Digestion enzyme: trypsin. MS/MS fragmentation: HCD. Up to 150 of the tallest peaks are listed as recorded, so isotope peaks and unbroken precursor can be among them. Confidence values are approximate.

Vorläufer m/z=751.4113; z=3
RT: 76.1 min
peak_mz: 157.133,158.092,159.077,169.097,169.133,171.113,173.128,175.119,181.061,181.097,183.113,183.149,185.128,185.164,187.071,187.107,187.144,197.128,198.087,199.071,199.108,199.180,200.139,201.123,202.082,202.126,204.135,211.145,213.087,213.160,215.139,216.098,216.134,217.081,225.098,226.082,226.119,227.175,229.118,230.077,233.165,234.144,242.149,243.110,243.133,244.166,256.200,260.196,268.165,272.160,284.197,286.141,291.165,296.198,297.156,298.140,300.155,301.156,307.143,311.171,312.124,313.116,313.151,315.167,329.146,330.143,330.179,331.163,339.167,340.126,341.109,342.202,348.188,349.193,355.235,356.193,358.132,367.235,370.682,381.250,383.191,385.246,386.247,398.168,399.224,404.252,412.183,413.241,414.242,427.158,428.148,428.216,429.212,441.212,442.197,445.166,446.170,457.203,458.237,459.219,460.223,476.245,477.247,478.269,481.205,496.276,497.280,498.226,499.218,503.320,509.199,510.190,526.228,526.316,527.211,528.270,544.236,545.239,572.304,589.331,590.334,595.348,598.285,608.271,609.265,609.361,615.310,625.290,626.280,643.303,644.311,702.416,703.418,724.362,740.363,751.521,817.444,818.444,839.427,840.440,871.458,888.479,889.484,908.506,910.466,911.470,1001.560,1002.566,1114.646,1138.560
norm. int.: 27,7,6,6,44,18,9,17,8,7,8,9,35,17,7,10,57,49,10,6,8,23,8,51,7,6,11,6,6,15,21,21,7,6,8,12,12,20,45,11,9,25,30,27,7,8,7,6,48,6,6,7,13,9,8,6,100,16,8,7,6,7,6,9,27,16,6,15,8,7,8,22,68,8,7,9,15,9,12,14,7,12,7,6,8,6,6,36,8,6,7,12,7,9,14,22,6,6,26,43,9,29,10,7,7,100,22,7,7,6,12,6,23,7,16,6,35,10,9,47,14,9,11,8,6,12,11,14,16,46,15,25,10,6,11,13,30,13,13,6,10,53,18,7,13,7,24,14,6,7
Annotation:
* 169.097 = b2-18
* 187.107 = b2
* 216.134 = y2-18
* 234.144 = y2
* 268.165 = internal-PVA
* 284.197 = internal-VAL
* 296.198 = internal-VPV
* 297.156 = b3-18
* 298.140 = b3-17
* 300.155 = internal-ALD
* 301.156 = internal-ALD 13C
* 315.167 = b3
* 329.146 = internal-NDV
* 330.143 = internal-SQN
* 330.179 = y3-18
* 331.163 = y3-17
* 342.202 = internal-LDI
* 348.188 = y3
* 349.193 = y3 13C
* 355.235 = internal-ILQ
* 356.193 = internal-LQN
* 367.235 = internal-VPVA
* 381.250 = internal-PVAL
* 399.224 = internal-VALD
* 412.183 = b4-17
* 413.241 = internal-ALDI
* 414.242 = internal-ALDI 13C
* 429.212 = b4
* 445.166 = internal-SQND
* 446.170 = internal-SQND 13C
* 457.203 = internal-QNDV
* 458.237 = y4-18
* 459.219 = y4-17
* 460.223 = y4-17 13C
* 476.245 = y4
* 477.247 = y4 13C
* 496.276 = internal-PVALD
* 497.280 = internal-PVALD 13C
* 526.228 = b5-18
* 527.211 = b5-17
* 544.236 = b5
* 545.239 = b5 13C
* 572.304 = y5-17
* 589.331 = y5
* 590.334 = y5 13C
* 609.361 = internal-PVALDI
* 615.310 = a6
* 625.290 = b6-18
* 626.280 = b6-17
* 643.303 = b6
* 644.311 = b6 13C
* 702.416 = y6
* 703.418 = y6 13C
* 740.363 = b7
* 817.444 = y7
* 818.444 = y7 13C
* 839.427 = b8
* 871.458 = y8-17
* 888.479 = y8
* 889.484 = y8 13C
* 910.466 = b9
* 911.470 = b9 13C
* 1001.560 = y9
* 1002.566 = y9 13C
* 1114.646 = y10
* 1138.560 = b11
Rank 1: VSQNDVPVALDILADILQNSK, firm, 99%
Theoretical neutral mass: 2251.2060 Da; Precursor error: +2.7 ppm; Share of listed intensity explained: 55%; Bond coverage: 17 of 20; Measured neutral mass: 2251.212 Da; Order not fixed by the main ion series: V1-S2, L10-D11, S20-K21